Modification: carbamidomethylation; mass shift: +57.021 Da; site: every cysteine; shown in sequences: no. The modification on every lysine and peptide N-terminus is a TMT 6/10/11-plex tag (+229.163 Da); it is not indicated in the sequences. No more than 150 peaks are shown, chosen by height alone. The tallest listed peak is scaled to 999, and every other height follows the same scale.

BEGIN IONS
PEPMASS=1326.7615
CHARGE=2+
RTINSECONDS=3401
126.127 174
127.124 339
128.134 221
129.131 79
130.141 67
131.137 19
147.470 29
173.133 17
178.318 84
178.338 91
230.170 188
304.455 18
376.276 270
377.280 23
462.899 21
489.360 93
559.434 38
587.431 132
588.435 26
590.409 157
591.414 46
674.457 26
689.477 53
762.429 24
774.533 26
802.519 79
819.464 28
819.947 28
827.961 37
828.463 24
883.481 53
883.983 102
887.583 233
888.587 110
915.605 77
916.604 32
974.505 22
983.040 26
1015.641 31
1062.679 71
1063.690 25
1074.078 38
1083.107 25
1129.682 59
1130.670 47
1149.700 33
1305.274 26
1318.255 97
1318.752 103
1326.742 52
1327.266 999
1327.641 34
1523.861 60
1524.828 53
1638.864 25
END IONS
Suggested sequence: KSQIFSTASDNQPTVTIK - very strong, 99%
Modified residues: only the fixed ones | Chemical formula: C109[13C]12H201N26[15N]3O36 | Intensity explained: 66% | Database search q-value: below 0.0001 | Protein: Endoplasmic reticulum chaperone BiP (HSPA5, P11021) | Protein positions: 447-464 | Species: Homo sapiens | Observed mass: 2651.508 Da
Fragment annotation: tag reporter at 127.12, y1+ at 376.28, y6+ at 887.58, tag reporter at 128.13, whole tag at 230.17, tag reporter at 126.13, y3+ at 590.41, b1+ at 587.43, y6+ M+1 at 888.59, precursor-NH3++ M+1 at 1318.75, b12++ M+1 at 883.98, precursor-NH3++ at 1318.26, y2+ at 489.36, b3+ at 802.52, tag reporter at 129.13, b4+ at 915.61, b5+ at 1062.68, tag reporter at 130.14, b10+ at 1523.86, y8+ at 1129.68, b12++ at 883.48, y4+ at 689.48, y3+ M+1 at 591.41, b16-NH3++ at 1074.08, a1+ at 559.43, b6+ at 1149.70, b4+ M+1 at 916.60, y7+ at 1015.64, b2+ at 674.46, b1+ M+1 at 588.44, a3+ at 774.53, b5+ M+1 at 1063.69, b10++ at 762.43, y1+ M+1 at 377.28, tag reporter at 131.14

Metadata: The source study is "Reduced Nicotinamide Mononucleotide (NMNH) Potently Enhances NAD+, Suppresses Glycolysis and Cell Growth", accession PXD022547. Species of origin: Homo sapiens. Sample conditions: material: cultured cells. The proteins were cleaved with trypsin. Tandem mass spectra were obtained on Orbitrap Fusion Lumos by means of HCD fragmentation.